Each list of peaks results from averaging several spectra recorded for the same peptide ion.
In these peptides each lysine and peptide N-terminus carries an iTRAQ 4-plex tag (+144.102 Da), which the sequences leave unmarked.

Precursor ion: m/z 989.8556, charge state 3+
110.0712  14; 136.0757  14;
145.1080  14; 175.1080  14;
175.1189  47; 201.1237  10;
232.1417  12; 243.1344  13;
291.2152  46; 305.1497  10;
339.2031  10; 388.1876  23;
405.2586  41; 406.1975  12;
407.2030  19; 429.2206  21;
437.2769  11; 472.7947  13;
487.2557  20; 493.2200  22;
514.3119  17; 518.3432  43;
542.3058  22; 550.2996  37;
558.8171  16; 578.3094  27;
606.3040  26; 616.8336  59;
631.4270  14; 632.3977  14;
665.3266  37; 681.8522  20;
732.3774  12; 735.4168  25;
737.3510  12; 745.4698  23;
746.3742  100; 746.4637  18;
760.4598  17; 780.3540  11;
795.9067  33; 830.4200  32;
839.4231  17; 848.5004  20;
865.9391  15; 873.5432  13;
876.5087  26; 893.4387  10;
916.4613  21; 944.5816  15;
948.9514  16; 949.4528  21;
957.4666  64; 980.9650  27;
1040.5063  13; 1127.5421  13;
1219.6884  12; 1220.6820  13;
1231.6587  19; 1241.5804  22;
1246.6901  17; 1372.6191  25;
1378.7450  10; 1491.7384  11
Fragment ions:
291.2152: y1
405.2586: y2
518.3432: y3
631.4270: y4
745.4698: y5
876.5087: y6
1219.6884: y9
632.3977: b4
760.4598: b5
873.5432: b6
437.2769: b6^2
944.5816: b7
472.7947: b7^2
558.8171: b9^2
1231.6587: b10
681.8522: b11^2
1491.7384: b12
746.3742: b12^2
795.9067: b13^2
839.4231: b14^2
550.2996: b9-NH3^2
830.4200: b14-H2O^2
865.9391: b15-H2O^2
916.4613: b16-H2O^2
243.1344: internal EL
145.1080: tag ion
746.4637: y5 isotope
1220.6820: y9 isotope
Best hit: RLFAQLAGDDMEVSATELMNILNK 99%
Modifications: only the fixed ones | Elemental formula: C123[13C]6H215N33[15N]2O40S2 | Intensity explained: 47% | Bond coverage: 17 of 23 | Order taken from the database: R1-A4, G8-D9, T16-L18

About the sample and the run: Species: Plasmodium falciparum. The fragments were produced by HCD.